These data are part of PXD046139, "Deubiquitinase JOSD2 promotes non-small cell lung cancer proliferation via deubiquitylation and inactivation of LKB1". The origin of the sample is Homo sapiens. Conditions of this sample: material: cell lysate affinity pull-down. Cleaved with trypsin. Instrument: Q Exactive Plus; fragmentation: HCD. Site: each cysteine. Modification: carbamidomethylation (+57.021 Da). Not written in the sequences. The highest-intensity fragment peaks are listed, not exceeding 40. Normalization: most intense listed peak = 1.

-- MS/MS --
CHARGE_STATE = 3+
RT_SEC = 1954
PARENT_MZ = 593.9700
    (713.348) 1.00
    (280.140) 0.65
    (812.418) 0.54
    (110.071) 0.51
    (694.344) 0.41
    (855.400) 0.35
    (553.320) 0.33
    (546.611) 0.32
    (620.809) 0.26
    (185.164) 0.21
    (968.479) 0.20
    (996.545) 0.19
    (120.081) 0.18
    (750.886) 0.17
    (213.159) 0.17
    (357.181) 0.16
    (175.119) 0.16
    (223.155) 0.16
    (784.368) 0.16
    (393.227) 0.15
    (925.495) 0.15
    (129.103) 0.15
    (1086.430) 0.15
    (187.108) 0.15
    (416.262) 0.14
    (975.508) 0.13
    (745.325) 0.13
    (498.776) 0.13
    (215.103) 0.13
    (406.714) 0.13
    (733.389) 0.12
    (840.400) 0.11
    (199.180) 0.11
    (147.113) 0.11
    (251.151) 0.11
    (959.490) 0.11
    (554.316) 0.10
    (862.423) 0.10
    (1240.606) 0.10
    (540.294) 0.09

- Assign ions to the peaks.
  {"175.119": "y1 +R", "416.262": "y3 +QI", "553.320": "y4 +H", "713.348": "y5 +C", "357.181": "y5^2+", "812.418": "y6 +V", "406.714": "y6^2+", "925.495": "y7 +L", "996.545": "y8 +A", "498.776": "y8^2+", "1240.606": "y10 +N[+0.9840]E", "620.809": "y10^2+", "694.344": "y11^2+ +F", "750.886": "y12^2+ +I", "546.611": "y13^3+ +H", "280.140": "b3 +AAH", "393.227": "b4 +I", "540.294": "b5 +F", "784.368": "b7 +N[+0.9840]E", "855.400": "b8 +A", "968.479": "b9 +L", "185.164": "LV-CO internal", "213.159": "LV internal", "223.155": "HI-CO internal", "251.151": "HI internal", "110.071": "imm H", "120.081": "imm F"}

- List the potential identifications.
  AAHIFN[+0.9840]EALVCHQIR [0.95]